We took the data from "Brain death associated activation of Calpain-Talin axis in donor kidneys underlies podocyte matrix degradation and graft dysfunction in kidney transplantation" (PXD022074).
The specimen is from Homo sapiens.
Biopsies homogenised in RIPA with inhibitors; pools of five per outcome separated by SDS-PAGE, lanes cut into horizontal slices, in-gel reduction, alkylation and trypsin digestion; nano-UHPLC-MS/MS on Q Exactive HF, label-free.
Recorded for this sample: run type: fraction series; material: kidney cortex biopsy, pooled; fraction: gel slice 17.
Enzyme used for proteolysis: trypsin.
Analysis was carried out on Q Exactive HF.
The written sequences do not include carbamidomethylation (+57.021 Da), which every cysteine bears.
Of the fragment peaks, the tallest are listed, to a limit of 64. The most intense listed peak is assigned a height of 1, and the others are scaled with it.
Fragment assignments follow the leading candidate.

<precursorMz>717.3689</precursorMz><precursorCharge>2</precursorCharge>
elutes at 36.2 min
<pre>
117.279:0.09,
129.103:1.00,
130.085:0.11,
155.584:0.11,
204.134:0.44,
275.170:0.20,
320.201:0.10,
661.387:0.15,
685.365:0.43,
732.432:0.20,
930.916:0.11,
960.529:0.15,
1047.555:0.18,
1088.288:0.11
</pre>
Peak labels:
204.13	y2
275.17	y3
661.39	y7
732.43	y8
960.53	y10
1047.56	y11
129.10	y1-H2O
130.09	y1-NH3
685.37	parent-CH4SO^2+
Possible sequences:
1. [Gln->pyro-Glu]-QM[Oxidation]KSEVATLTAAGK [90%]
Calculated monoisotopic mass: 1432.7232 Da | Matched intensity: 85% | Cleavages seen: 6 of 13 | Protein: ATP synthase F(1) complex subunit gamma, mitochondrial (ATP5F1C, P36542) | Protein's organism: Homo sapiens | Residues whose order the peaks leave open: Q1-K3, E5-V6, T8-A11, G13-K14